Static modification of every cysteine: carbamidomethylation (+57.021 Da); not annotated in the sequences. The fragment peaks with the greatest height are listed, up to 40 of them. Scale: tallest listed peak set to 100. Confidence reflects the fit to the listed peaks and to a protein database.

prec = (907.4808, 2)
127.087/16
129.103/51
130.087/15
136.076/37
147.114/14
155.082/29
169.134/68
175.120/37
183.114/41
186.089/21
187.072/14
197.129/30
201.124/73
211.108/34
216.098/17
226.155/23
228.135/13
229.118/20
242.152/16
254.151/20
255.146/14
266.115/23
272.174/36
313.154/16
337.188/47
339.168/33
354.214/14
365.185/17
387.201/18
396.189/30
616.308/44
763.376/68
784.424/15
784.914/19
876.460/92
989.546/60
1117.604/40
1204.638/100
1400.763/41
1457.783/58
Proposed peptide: EVQGPVSQILFTQS[Formyl]PR, probability 0.90
Modified residues: formylation on S14
Chemical formula: C80H128N22O26
Calculated monoisotopic mass: 1812.9370 Da
Bonds covered: 12 of 15
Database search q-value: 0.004
Measured neutral mass: 1812.947 Da
Order taken from the database: E1-V2, P5-V6, T12-Q13
Fragment matches:
1204.638	y10+
876.460	y7+
201.124	a2+
763.376	y6+
169.134	internal PV-CO
989.546	y8+
1457.783	y13+
616.308	y5+
1400.763	y12+
1117.604	y9+
175.120	y1+
272.174	y2+
211.108	b2-H2O+
339.168	b3-H2O+
396.189	b4-H2O+
197.129	internal PV
155.082	internal GP
186.089	internal QG
229.118	b2+
254.151	internal GPV
784.914	y14-NH3++
387.201	y3+
216.098	internal SQ
127.087	internal GP-CO
242.152	internal QI
784.424	y14-H2O++
255.146	y2-NH3+
228.135	internal VQ

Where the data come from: The study covers Candidatus Kuenenia stuttgartensis and Candidatus Brocadia sapporoensis. Conditions of this sample: material: enrichment culture biomass. Cleaved with trypsin. Acquired on Q Exactive with HCD.